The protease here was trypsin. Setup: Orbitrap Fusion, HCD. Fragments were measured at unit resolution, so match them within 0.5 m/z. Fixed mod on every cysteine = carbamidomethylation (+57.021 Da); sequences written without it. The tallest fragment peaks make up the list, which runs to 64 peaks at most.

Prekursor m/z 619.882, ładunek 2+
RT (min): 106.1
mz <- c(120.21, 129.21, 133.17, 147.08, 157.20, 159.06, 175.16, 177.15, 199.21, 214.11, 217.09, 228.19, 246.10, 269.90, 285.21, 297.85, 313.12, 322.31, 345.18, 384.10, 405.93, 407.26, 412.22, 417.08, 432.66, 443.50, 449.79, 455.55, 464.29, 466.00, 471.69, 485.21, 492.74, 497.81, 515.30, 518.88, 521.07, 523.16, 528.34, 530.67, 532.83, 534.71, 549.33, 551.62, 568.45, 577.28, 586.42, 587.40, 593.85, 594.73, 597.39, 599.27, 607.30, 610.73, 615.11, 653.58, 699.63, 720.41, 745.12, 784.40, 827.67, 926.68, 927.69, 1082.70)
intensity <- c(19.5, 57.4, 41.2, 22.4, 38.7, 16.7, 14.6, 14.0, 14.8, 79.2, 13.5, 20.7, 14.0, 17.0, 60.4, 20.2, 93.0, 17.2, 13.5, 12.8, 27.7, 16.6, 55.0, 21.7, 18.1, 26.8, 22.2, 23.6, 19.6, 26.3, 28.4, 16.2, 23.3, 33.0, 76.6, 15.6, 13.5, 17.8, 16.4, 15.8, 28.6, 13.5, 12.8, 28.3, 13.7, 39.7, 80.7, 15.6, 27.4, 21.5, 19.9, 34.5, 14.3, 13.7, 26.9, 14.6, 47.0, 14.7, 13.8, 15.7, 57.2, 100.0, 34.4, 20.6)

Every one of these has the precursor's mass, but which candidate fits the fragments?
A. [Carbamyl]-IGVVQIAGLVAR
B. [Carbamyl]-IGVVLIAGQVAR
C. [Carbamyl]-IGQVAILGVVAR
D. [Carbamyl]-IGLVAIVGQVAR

A
In terms of matched b and y ions, the counts are 15 for A, 12 for B, 7 for C and 10 for D.

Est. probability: 90%
Fragment ions:
ion	m/z
a1	129.21
b1	157.20
y1	175.16
b2	214.11
y2-H2O	228.19
y2	246.10
a3	285.21
b3	313.12
y3	345.18
b4	412.22
y5	515.30
y6	586.42
y6+i	587.40
b6	653.58
y7	699.63
y8	827.67
y9	926.68
y9+i	927.69
y11	1082.70